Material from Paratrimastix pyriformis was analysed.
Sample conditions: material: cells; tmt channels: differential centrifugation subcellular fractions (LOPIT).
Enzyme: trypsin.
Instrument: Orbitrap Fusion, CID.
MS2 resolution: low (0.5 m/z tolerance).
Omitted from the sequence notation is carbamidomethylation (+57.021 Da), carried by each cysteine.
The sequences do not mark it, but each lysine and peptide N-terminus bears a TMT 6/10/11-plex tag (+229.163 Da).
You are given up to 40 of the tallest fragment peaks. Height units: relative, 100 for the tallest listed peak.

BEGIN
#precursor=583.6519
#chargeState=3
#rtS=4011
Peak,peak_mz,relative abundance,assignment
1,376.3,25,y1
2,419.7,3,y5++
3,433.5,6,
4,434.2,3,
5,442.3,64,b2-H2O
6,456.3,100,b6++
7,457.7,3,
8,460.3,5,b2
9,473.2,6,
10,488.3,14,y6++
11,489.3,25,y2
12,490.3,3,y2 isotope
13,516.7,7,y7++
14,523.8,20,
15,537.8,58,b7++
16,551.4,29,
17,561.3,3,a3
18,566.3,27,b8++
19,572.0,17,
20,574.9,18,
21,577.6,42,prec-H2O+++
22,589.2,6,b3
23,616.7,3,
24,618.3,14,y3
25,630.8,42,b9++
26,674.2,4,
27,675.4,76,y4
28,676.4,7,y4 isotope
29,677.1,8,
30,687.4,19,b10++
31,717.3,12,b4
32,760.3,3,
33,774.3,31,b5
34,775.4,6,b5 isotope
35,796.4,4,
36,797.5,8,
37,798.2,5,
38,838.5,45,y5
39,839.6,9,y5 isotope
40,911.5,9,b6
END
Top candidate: MVEQGHYGELK - confident
Modified residues: only the fixed ones
Molecular formula: C72[13C]8H127N17[15N]2O22S
Mass error: +0.3 ppm
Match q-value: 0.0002
Source protein: ATP-dependent RNA helicase (PAPYR_8558, A0ABQ8UAC5)
Location: 418-428
Order not fixed by the main ion series: M1-V2